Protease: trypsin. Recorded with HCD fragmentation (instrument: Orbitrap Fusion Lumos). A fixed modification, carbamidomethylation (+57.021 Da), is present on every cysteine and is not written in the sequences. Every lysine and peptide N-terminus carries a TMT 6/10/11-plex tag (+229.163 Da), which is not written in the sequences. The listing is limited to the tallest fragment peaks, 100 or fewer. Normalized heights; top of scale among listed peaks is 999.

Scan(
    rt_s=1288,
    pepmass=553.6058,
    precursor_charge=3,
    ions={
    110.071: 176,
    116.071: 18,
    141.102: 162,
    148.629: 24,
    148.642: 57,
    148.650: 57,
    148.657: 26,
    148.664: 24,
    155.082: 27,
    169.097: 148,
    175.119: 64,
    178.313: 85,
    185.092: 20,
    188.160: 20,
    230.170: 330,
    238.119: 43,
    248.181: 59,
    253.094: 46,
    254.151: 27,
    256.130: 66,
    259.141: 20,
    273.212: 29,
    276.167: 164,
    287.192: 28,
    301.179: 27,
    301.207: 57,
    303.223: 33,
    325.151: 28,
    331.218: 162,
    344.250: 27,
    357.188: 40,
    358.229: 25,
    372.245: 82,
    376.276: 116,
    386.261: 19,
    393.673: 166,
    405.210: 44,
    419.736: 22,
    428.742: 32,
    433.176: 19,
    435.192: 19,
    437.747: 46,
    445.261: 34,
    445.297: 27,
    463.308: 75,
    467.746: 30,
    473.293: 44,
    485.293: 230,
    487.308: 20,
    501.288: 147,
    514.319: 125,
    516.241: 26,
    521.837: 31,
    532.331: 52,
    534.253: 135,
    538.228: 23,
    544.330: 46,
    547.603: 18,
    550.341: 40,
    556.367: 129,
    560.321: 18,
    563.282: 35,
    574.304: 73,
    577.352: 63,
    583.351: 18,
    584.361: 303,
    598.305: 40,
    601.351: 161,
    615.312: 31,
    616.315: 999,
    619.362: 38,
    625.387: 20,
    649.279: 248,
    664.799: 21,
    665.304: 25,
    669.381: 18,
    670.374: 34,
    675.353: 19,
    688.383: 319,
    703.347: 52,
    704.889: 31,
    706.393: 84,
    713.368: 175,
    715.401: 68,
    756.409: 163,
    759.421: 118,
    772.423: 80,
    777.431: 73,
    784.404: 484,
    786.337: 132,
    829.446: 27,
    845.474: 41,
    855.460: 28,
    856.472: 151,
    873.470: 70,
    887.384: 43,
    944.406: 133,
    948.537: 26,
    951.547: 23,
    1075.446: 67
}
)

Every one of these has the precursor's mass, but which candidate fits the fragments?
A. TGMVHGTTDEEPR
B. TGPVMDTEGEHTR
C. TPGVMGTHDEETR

C, i.e. TPGVMGTHDEETR. Matched b and y ions stand at 3 for A, 10 for B and 19 for C.

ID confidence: 0.99
Assigned peaks: 110.07 imm. H; 175.12 y1; 230.17 tag ion; 254.15 int(PGV); 259.14 y2-NH3; 276.17 y2; 303.22 a1; 331.22 b1; 393.67 y6++; 405.21 y3; 435.19 y7-H2O++; 485.29 b3; 516.24 y4-H2O; 534.25 y4; 538.23 y9++; 547.60 parent-H2O+++; 556.37 a4; 563.28 b9++; 584.36 b4; 649.28 y5; 664.80 y12++; 665.30 y12++ M+1; 715.40 b5; 772.42 b6; 786.34 y6; 845.47 a7; 855.46 b7-H2O; 873.47 b7; 887.38 y7; 944.41 y8; 1075.45 y9